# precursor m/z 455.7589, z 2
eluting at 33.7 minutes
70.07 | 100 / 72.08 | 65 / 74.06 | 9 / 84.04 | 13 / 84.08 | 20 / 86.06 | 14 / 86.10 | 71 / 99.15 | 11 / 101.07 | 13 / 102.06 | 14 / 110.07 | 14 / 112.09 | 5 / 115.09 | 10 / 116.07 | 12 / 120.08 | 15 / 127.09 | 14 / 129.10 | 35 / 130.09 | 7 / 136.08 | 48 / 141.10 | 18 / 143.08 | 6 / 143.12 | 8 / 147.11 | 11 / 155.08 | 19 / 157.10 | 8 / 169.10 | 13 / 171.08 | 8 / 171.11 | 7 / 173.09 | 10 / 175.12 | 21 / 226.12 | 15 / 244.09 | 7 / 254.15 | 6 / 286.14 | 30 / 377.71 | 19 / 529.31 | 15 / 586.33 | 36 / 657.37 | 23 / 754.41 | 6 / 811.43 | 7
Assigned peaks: 70.07 immonium P | 72.08 immonium V | 86.10 immonium L/I | 112.09 immonium R-NH3 | 127.09 int. GP-CO | 129.10 a2 | 141.10 int. PA-CO | 143.12 int. IG-CO | 155.08 int. GP | 157.10 b2 | 169.10 int. PA | 171.11 int. IG | 175.12 y1 | 226.12 int. GPA | 254.15 b3 | 377.71 y8++ | 529.31 y5 | 586.33 y6 | 657.37 y7 | 754.41 y8 | 811.43 y9
Shortlist:
- VGPAGPIGSR (prob. 99%)
Mods: none
Elemental formula: C39H67N13O12
Precursor mass error: +0.0 ppm
Cleavages seen: 6 of 9
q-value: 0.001
Precursor neutral mass: 909.503 Da
Peptide ends: one end was not made by the enzyme
Order taken from the database: P6-S9

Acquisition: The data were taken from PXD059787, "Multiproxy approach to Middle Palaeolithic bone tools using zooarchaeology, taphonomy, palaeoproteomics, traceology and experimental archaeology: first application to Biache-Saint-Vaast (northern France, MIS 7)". Digestion protease: trypsin. Ions fragmented via HCD.